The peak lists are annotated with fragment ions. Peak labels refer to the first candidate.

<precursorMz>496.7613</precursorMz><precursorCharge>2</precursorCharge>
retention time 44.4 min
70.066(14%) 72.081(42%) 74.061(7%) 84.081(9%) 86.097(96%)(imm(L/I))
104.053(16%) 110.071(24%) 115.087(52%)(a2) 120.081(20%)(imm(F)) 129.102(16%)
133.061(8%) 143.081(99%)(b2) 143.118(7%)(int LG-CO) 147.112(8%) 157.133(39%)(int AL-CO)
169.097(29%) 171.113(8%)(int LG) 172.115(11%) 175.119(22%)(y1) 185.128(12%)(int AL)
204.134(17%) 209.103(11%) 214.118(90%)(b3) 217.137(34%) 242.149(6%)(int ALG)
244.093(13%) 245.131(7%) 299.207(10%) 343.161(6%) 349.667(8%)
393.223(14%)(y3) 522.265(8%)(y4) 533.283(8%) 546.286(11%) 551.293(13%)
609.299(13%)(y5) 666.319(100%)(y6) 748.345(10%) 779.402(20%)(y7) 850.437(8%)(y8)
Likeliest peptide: AAALGSEFAR [secure, 99%]
Calculated monoisotopic mass: 991.5087 Da
Bond coverage: 7 of 9
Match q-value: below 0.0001
From protein: Tetratricopeptide repeat protein 36 (ttc36, A0A8C4DHZ3)
Location: 145-154
Measured neutral mass: 991.508 Da
Stretches of unproven order: F8-A9

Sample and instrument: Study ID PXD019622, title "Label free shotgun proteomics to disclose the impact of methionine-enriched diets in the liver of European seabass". The biological source of the sample is Dicentrarchus labrax. Recorded for this sample: material: liver; time: 85 days of feeding. Digestion protease: trypsin. The mass spectrometer was Q Exactive.